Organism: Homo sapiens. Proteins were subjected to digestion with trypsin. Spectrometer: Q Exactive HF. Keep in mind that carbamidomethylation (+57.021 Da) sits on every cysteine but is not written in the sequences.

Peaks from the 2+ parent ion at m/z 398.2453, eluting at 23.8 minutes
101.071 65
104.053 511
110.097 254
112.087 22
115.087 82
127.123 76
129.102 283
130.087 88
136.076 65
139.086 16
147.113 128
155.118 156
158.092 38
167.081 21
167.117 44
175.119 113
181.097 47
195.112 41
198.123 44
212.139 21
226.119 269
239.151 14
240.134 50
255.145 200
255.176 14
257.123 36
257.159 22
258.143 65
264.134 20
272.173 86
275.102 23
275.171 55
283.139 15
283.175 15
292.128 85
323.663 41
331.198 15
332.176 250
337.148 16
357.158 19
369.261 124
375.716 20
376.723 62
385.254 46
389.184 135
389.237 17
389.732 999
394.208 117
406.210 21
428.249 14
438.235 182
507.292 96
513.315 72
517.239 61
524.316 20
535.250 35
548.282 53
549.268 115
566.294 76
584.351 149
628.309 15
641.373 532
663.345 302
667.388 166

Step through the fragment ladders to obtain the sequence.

Charge 2+ and m/z 398.2453 put the neutral mass of the precursor at 794.476 Da.

y-ion ladder, read starting at the C-terminus, from H2O plus a proton (19.018):
y1 175.119: +156.101 = R
y2 272.173: +97.054 = P
y3 385.254: +113.081 = L/I
y4 513.315: +128.061 = Q
y5 584.351: +71.036 = A
y6 641.373: +57.022 = G
Going from the last y ion to the whole peptide (MH+): 154.11 = K with the terminal +26.02

b ladder (N-terminus first), start = proton (1.007):
b1 155.118: +154.111 = K with the terminal +26.02
b2 212.139: +57.021 = G
b3 283.175: +71.036 = A
b5 524.316: +241.141 = possibly L/I + Q (order not shown)
Mass difference, last b ion to MH+ minus H2O: 253.16 = possibly P + R (order not shown)

We match the spectrum to [+26.0157]-KGAQLPR, calculated mass 794.476 Da. Caveat: nothing in these steps tells L from I.

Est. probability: 90%
Fragment matches: 101.07: Imm-Q, 112.09: Imm-R-NH3, 127.12: a1+, 155.12: b1+, 158.09: y1-NH3+, 175.12: y1+, 195.11: b2-NH3+, 212.14: b2+, 255.15: y2-NH3+, 257.12: internal GAQ, 257.16: y4++, 272.17: y2+, 283.18: b3+, 385.25: y3+, 389.24: p-H2O++, 389.73: p-NH3++, 394.21: b4-NH3+, 507.29: b5-NH3+, 513.32: y4+, 524.32: b5+, 584.35: y5+, 641.37: y6+